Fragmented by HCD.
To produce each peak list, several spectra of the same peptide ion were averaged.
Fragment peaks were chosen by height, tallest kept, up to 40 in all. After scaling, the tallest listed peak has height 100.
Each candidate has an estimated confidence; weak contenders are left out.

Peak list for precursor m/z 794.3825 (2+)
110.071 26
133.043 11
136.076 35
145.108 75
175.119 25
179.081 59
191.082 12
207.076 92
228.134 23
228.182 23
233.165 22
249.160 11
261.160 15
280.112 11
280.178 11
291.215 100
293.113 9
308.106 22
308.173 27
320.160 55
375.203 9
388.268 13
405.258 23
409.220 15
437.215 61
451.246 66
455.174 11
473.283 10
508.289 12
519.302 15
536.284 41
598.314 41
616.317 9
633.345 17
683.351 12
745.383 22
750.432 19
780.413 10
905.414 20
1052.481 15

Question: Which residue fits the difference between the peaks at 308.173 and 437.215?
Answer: gap=129.042; residue=glutamate (E); residue mass=129.043

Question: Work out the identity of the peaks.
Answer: y1 (291.215), y2 (451.246), y3 (598.314), y4 (745.383), y5 (905.414), y6 (1052.481), b1 (308.173), b2 (437.215), b3 (536.284), b4 (683.351), a1 (280.178), a2 (409.220), a3 (508.289), int. FC(cam)-CO (280.112), int. FC(cam) (308.106), int. FC(cam)F (455.174), immonium C(cam) (133.043), immonium Y (136.076), intact tag (145.108)

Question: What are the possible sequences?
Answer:
#1 (itraq4)-YEVFC(cam)FFC(cam)K(itraq4): near certain, 99%

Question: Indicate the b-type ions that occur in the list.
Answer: b1, b2, b3 and b4.

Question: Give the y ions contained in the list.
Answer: y1, y2, y3, y4, y5 and y6.

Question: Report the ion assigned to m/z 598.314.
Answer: m/z 598.314 corresponds to y3, i.e. the last 3 residues (FCK), charge 1+.